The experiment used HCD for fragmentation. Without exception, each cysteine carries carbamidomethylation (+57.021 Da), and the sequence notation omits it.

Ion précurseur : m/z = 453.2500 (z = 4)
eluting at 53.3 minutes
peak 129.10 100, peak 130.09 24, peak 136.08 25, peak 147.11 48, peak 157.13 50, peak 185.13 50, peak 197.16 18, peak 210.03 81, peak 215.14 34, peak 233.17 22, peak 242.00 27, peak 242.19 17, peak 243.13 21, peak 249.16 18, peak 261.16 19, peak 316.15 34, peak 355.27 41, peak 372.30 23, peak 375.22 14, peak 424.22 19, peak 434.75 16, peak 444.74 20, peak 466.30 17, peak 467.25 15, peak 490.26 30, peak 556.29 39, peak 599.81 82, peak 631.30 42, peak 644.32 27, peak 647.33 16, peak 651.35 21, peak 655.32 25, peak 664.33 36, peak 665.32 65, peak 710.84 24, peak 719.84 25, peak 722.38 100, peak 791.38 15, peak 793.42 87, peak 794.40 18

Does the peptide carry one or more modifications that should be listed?
None to report.

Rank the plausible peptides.
KLIQESDQHLKDVEK
Match confidence: 99%
Also possible: none close

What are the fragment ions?
129.10: y1-H2O, 599.81: y10²⁺, 147.11: y1, 355.27: b3, 556.29: y9²⁺, 664.33: y11²⁺, 490.26: y8-NH3²⁺, 655.32: y11-H2O²⁺, 719.84: y12-NH3²⁺, 130.09: y1-NH3, 233.17: b4-H2O²⁺, 242.19: b2, 466.30: b4-NH3, 434.75: y7²⁺, 375.22: y3

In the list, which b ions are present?
b2 and b3.

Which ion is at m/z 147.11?
What appears at m/z 147.11 is y1, namely the last residue (K), charge 1+.